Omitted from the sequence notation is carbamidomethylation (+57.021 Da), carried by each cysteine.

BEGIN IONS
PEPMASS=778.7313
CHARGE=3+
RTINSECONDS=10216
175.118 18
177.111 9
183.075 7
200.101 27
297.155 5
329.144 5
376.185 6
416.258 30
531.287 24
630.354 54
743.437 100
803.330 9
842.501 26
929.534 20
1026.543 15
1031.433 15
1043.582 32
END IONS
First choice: AQESQQMIDFLNSVIVDLQR [99%]
Modifications: none
Molecular formula: C100H164N28O34S
Calculated monoisotopic mass: 2333.1685 Da
Observed mass: 2333.172 Da
Order not fixed by the main ion series: A1-Q2, S4-M7, I8-D9, F10-L11, L18-Q19
Ion assignments: 743.44: y6 | 630.35: y5 | 1043.58: y9 | 416.26: y3 | 200.10: b2 | 842.50: y7 | 531.29: y4 | 929.53: y8 | 175.12: y1 | 1031.43: b9 | 1026.54: y9-NH3 | 803.33: b7 | 183.08: b2-NH3 | 376.19: IDF internal | 329.14: b3

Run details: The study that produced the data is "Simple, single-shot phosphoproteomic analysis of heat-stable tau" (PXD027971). Organisms in this study: Macaca mulatta and Rattus norvegicus. Sample details: material: dorsolateral prefrontal cortex; time: 25.3 years of age; age group: aged; extract: heat-stable fraction, total lysate (unenriched). The protein sample was treated with trypsin for digestion. Instrument: Q Exactive.